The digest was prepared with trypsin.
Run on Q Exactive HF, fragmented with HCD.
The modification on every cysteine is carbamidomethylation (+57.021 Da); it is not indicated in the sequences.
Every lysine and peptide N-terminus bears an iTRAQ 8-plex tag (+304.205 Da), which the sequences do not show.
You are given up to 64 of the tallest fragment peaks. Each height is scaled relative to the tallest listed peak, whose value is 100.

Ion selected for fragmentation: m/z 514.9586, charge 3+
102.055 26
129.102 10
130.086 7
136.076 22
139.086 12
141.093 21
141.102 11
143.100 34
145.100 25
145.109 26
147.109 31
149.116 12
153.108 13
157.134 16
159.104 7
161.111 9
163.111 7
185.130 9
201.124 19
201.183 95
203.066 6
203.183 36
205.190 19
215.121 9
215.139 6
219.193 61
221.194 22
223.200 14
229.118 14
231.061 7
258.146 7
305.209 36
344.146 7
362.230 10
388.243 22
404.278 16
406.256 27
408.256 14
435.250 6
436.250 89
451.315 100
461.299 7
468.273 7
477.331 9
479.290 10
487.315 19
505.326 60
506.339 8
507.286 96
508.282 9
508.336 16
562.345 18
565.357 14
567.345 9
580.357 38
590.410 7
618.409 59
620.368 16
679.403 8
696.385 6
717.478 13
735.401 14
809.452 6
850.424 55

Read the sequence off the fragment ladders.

Given a precursor m/z of 514.9586 and a charge of 3+, the neutral mass equals 1541.854 Da.

b fragments, read from the N-terminus, starting with one proton (1.007):
b1 436.250: +435.243 = M with the terminal +304.21
b2 507.286: +71.036 = A
b3 620.368: +113.082 = L/I
b4 735.401: +115.033 = D
b5 850.424: +115.023 = D
Gap between the last b ion and the whole peptide (MH+, less water): 674.43 = a gap that this step does not resolve

Partial sequence: MALDD{674.43}. Read L as L or I.

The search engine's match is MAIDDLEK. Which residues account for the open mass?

LEK(+304.21) accounts for the 674.43 gap (calc. 674.427).
Whole peptide: calculated 1541.858 Da, measured 1541.854.

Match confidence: 0.99
Ions assigned:
451.315,y1
507.286,b2
436.250,b1
850.424,b5
580.357,y2
305.209,whole tag
102.055,imm E
562.345,y2-H2O
620.368,b3
735.401,b4
408.256,a1
479.290,a2